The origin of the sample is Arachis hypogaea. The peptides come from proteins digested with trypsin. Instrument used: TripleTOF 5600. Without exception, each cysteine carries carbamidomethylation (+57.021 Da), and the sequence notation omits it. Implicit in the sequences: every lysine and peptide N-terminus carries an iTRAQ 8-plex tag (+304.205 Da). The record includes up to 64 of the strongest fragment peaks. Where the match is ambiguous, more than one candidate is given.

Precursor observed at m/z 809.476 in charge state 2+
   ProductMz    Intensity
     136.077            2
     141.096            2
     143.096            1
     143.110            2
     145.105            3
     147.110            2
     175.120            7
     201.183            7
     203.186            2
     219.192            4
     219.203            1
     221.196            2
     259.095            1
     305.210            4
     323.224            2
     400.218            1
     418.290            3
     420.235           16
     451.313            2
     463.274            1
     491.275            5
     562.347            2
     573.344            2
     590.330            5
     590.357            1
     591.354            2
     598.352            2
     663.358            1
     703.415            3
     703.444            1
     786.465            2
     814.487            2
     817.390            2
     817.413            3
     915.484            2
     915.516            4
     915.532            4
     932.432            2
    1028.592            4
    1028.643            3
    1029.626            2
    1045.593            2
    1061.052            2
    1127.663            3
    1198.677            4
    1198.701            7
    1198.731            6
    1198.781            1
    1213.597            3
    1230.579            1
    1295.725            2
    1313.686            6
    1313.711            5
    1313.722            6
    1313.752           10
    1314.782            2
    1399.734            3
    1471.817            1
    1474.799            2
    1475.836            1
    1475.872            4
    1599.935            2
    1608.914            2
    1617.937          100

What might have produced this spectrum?
DAVITLQGVLER - 99%

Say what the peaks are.
- y1, 175.120
- whole tag, 305.210
- y3-17, 400.218
- b1, 420.235
- a2, 463.274
- b2, 491.275
- a3, 562.347
- y5, 573.344
- b3, 590.357
- y11-17(2+), 591.354
- b5-18, 786.465
- y7, 814.487
- y8, 915.532
- y9, 1028.592
- y10, 1127.663
- y11, 1198.701
- b10, 1314.782
- p, 1617.937

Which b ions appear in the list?
b1, b2, b3 and b10.